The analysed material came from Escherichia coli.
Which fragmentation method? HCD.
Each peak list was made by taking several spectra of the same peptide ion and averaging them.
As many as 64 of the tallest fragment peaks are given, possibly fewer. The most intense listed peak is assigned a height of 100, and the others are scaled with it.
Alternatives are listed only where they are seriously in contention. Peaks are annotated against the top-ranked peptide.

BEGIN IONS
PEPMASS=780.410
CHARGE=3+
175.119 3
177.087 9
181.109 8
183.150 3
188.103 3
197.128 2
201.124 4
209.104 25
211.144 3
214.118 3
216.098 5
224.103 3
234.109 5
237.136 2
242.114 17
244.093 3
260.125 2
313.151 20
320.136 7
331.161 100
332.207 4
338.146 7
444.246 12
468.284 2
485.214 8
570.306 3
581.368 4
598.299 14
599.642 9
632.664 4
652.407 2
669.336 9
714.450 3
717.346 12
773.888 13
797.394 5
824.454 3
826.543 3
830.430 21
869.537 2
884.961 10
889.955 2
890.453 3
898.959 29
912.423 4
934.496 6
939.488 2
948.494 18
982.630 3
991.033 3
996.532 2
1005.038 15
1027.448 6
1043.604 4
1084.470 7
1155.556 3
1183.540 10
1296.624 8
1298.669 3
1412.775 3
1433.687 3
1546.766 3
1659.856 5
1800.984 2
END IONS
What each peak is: 177.087 y2, 234.109 y3, 331.161 y4, 444.246 y5, 1043.604 y10, 209.104 b2, 338.146 b3, 485.214 b4, 598.299 b5, 669.336 b6, 797.394 b7, 912.423 b8, 1027.448 b9, 1084.470 b10, 1183.540 b11, 1296.624 b12, 1433.687 b13, 717.346 b13²⁺, 1546.766 b14, 773.888 b14²⁺, 1659.856 b15, 830.430 b15²⁺, 898.959 b16²⁺, 948.494 b17²⁺, 1005.038 b18²⁺, 216.098 y3-H2O, 313.151 y4-H2O, 320.136 b3-H2O, 889.955 b16-H2O²⁺, 890.453 b16-NH3²⁺, 939.488 b17-H2O²⁺, 181.109 a2, 570.306 a5, 1155.556 a11, 183.150 internal LP-CO, 211.144 internal LP, 224.103 internal PGS-H2O, 237.136 internal HV, 242.114 internal PGS, 244.093 internal QD
Peptide call: HAEFLAQDDGVIHLLHVLPGSA (prob. 99%)
Modifications: none
Protein's organism: Escherichia coli
Residues whose order the peaks leave open: H1-A2, S21-A22